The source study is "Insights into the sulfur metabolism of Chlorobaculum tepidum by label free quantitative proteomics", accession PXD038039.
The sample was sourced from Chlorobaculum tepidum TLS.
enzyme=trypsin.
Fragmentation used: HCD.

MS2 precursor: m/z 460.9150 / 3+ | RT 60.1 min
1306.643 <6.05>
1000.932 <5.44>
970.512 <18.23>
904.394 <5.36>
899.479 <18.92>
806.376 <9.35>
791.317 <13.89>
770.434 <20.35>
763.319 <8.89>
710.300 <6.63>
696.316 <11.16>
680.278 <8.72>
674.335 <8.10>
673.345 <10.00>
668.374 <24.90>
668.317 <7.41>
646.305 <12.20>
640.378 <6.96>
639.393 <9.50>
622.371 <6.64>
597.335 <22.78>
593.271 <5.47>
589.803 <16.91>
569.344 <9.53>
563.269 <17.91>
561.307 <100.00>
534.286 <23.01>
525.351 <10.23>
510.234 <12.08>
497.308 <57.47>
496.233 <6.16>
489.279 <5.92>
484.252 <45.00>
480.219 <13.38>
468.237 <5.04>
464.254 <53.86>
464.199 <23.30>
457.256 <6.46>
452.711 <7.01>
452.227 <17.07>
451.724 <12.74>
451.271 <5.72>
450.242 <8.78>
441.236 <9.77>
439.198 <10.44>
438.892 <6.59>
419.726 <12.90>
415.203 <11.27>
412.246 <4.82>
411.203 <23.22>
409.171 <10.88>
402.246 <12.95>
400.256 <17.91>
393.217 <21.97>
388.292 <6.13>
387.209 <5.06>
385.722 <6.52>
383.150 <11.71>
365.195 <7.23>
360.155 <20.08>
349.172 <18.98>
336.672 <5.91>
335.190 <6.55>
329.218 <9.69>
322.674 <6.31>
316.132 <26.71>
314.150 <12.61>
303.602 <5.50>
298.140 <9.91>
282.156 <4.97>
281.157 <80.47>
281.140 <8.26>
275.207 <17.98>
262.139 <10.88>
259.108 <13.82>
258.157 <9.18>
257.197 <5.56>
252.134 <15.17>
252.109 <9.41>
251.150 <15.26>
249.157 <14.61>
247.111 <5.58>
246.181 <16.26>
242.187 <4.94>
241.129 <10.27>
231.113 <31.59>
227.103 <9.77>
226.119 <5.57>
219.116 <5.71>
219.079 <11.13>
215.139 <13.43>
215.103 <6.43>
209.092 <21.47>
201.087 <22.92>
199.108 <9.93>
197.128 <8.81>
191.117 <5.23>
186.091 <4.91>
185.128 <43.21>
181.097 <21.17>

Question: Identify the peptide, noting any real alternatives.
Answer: AIEPAEMNHIKK
Probability correct: 0.99

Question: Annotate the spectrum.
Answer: [(464.254, "b5-H2O+"), (185.128, "b2+"), (534.286, "y9++"), (393.217, "b4-H2O+"), (770.434, "y6+"), (899.479, "y7+"), (970.512, "y8+"), (275.207, "y2+"), (589.803, "y10-H2O++"), (525.351, "y4+"), (441.236, "y7-H2O++"), (639.393, "y5+"), (450.242, "y7++"), (622.371, "y5-NH3+"), (385.722, "y6++"), (388.292, "y3+"), (257.197, "y2-H2O+")]
Likely co-fragmented peptide: TRPELAM[+15.9949]VDSDK (3+), giving b2+ 258.157, y2+ 262.139, y3+ 349.172, y4+ 464.199, b4+ 484.252, y5+ 563.269, b5+ 597.335, b6+ 668.374, y6+ 710.300